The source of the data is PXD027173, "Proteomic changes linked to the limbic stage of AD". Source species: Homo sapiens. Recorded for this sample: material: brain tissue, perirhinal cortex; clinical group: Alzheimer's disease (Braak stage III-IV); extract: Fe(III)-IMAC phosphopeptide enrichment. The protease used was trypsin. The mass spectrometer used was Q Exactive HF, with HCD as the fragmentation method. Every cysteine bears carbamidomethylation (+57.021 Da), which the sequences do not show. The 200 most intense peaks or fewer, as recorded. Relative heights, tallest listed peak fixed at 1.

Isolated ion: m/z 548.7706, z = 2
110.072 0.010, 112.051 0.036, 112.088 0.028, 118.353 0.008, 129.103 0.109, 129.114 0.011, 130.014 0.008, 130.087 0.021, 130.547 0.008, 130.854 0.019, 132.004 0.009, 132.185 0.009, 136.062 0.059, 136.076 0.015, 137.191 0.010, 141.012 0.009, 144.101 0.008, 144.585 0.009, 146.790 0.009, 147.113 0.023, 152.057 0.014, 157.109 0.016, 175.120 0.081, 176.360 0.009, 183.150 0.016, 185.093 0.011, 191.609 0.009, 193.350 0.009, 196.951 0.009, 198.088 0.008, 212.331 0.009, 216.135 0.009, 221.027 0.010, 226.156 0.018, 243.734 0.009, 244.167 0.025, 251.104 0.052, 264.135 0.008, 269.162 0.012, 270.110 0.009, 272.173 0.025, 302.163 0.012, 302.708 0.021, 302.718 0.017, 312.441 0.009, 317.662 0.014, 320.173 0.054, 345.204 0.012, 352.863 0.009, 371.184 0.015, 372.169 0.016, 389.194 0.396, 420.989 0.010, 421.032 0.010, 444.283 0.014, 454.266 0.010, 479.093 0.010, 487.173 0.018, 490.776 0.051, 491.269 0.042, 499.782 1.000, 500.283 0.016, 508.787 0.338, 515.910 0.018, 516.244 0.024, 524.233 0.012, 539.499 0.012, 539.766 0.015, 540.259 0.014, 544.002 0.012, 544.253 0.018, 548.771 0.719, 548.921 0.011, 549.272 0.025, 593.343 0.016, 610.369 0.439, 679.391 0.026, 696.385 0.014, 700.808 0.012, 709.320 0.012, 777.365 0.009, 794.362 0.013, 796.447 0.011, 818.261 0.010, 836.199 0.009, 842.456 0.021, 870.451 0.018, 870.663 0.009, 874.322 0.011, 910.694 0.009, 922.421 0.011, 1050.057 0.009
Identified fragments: y1+ 175.120, y5+ 610.369, y6+ 777.365, b2+ 320.173, b3+ 487.173, b6+ 794.362, b7+ 922.421, y1-H2O+ 157.109, y5-NH3+ 593.343, y6-H3PO4+ 679.391, y7-H3PO4+ 842.456, b2-H2O+ 302.163, b3-H3PO4+ 389.194, b6-H3PO4+ 696.385, a1+ 129.114, precursor-H3PO4++ 499.782, precursor-H2O++ 539.766, precursor-NH3++ 540.259, precursor++ 548.771, imm R-NH3 112.088, imm Y 136.076, precursor-H3PO4++ isotope 500.283, precursor++ isotope 549.272
Sequences that fit:
- RYS(+79.97)PPIQR [almost certain, 99%]
Molecular formula: C45H74N15O15P | Precursor mass error: +3.6 ppm | Cleavages seen: 4 of 7 | Neutral mass: 1095.527 Da